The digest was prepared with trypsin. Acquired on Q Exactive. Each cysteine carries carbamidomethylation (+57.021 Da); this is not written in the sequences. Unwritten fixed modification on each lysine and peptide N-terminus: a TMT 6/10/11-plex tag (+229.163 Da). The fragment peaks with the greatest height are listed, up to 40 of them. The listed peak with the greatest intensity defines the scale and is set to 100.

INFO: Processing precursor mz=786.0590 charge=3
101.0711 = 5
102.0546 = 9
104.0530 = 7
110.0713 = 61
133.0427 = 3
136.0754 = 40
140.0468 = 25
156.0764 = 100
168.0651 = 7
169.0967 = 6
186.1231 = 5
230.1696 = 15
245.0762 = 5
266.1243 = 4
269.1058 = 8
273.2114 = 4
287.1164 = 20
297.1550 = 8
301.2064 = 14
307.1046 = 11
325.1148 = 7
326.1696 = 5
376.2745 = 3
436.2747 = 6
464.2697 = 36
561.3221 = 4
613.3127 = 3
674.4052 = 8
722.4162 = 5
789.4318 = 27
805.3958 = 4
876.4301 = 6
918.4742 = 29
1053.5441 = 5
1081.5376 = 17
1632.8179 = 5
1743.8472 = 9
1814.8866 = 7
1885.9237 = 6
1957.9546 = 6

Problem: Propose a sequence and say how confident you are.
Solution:
1) AYPIDEYPAQTHQAAAIMH (confidence 0.99)

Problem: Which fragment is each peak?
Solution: 101.0711 [imm Q], 102.0546 [imm E], 104.0530 [imm M], 110.0713 [imm H], 136.0754 [imm Y], 156.0764 [y1], 169.0967 [int(PA)], 230.1696 [whole tag], 245.0762 [int(DE)], 266.1243 [int(HQ)], 269.1058 [y2-H2O], 273.2114 [a1], 287.1164 [y2], 297.1550 [int(PAQ)], 301.2064 [b1], 326.1696 [int(PID)], 436.2747 [a2], 464.2697 [b2], 561.3221 [b3], 613.3127 [y6], 674.4052 [b4], 789.4318 [b5], 918.4742 [b6], 1053.5441 [a7], 1081.5376 [b7], 1743.8472 [b13], 1814.8866 [b14], 1885.9237 [b15]

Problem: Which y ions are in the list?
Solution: y1, y2 and y6.

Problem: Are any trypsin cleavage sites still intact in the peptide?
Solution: None were missed.

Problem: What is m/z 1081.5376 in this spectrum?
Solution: The ion b7 gives the peak at m/z 1081.5376; it corresponds to the first 7 residues (AYPIDEY), charge 1+.